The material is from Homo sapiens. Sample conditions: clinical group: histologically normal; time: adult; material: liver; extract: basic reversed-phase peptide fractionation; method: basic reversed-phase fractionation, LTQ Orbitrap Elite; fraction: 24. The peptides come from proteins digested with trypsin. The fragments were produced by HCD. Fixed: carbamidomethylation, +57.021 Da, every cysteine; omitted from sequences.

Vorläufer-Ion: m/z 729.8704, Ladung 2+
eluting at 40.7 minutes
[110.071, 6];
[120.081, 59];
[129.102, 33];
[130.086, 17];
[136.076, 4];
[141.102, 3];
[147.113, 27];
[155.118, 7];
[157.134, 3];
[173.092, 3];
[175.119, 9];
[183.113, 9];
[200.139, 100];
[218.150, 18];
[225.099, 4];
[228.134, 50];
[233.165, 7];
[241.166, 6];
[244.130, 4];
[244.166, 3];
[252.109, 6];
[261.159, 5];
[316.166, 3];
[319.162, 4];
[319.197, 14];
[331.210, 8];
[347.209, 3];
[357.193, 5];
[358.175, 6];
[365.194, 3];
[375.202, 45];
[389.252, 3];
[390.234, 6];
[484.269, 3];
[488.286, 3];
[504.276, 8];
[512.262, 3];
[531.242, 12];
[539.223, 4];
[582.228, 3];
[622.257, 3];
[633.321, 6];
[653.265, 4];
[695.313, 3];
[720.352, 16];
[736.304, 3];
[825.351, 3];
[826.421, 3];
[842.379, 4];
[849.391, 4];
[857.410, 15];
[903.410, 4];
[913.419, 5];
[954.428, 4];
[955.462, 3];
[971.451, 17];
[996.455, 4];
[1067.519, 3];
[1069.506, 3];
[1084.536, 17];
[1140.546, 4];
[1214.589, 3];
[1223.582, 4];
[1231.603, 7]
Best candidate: NLFLNHSENATAK
Est. probability: 99%
PTMs: none
Theoretical neutral mass: 1457.7263 Da
Error: -0.0 ppm
Residues the ladder does not order: N1-L2
Assignments:
[110.071, 6] imm(H);
[120.081, 59] imm(F);
[129.102, 33] y1-H2O;
[130.086, 17] y1-NH3;
[136.076, 4] n/a;
[141.102, 3] n/a;
[147.113, 27] y1;
[155.118, 7] n/a;
[157.134, 3] n/a;
[173.092, 3] int AT;
[175.119, 9] n/a;
[183.113, 9] n/a;
[200.139, 100] a2;
[218.150, 18] y2;
[225.099, 4] int HS;
[228.134, 50] b2;
[233.165, 7] int LF-CO;
[241.166, 6] n/a;
[244.130, 4] int ATA;
[244.166, 3] n/a;
[252.109, 6] int NH;
[261.159, 5] int LF;
[316.166, 3] n/a;
[319.162, 4] n/a;
[319.197, 14] y3;
[331.210, 8] n/a;
[347.209, 3] a3;
[357.193, 5] b3-H2O;
[358.175, 6] b3-NH3;
[365.194, 3] int LNH;
[375.202, 45] b3;
[389.252, 3] n/a;
[390.234, 6] y4;
[484.269, 3] n/a;
[488.286, 3] b4;
[504.276, 8] y5;
[512.262, 3] int FLNH;
[531.242, 12] n/a;
[539.223, 4] n/a;
[582.228, 3] n/a;
[622.257, 3] n/a;
[633.321, 6] y6;
[653.265, 4] n/a;
[695.313, 3] n/a;
[720.352, 16] y7;
[736.304, 3] n/a;
[825.351, 3] n/a;
[826.421, 3] b7;
[842.379, 4] n/a;
[849.391, 4] n/a;
[857.410, 15] y8;
[903.410, 4] n/a;
[913.419, 5] n/a;
[954.428, 4] y9-NH3;
[955.462, 3] b8;
[971.451, 17] y9;
[996.455, 4] n/a;
[1067.519, 3] y10-NH3;
[1069.506, 3] b9;
[1084.536, 17] y10;
[1140.546, 4] b10;
[1214.589, 3] y11-NH3;
[1223.582, 4] b11-H2O;
[1231.603, 7] y11